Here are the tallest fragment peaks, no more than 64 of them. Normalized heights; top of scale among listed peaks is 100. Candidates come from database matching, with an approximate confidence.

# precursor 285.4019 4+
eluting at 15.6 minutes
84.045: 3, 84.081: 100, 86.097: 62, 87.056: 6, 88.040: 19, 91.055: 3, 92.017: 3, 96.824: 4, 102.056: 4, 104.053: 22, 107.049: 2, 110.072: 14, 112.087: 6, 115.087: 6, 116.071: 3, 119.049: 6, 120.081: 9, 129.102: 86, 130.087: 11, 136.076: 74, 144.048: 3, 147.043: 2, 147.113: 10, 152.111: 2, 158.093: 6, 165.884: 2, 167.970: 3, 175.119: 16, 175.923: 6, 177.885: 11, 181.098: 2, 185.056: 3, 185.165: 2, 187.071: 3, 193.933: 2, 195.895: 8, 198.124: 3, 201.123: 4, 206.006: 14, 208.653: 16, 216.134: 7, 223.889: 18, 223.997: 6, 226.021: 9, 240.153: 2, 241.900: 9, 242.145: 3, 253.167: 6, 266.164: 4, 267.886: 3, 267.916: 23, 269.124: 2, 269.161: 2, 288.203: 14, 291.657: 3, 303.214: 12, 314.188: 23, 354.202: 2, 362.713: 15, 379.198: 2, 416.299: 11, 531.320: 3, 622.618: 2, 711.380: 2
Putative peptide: SKYNDDIRK
Chance of being right: 99%
PTMs: none | Chemical formula: C48H79N15O17 | Calculated monoisotopic mass: 1137.5778 Da | Bonds covered: 6 of 8 | Protein: Mitochondrial fission 1 protein (FIS1, Q9Y3D6) | Position in protein: 45-53 | Taxon: Homo sapiens | Measured neutral mass: 1137.578 Da
Identified fragments: 84.081 (immonium K-NH3) | 86.097 (immonium L/I) | 87.056 (immonium N) | 88.040 (immonium D) | 112.087 (immonium R-NH3) | 129.102 (y1-H2O) | 130.087 (y1-NH3) | 136.076 (immonium Y) | 147.113 (y1) | 152.111 (y2 2+) | 181.098 (b3-H2O 2+) | 198.124 (b2-H2O) | 208.653 (y3 2+) | 216.134 (b2) | 266.164 (y4 2+) | 303.214 (y2) | 379.198 (b3) | 416.299 (y3) | 531.320 (y4)

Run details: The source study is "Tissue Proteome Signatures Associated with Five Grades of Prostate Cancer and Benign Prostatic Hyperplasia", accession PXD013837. In terms of species, the sample is from Homo sapiens. Sample details: material: prostate tissue; clinical group: benign prostatic hyperplasia. Peptides were produced with trypsin as the protease. Acquisition: HCD on Q Exactive.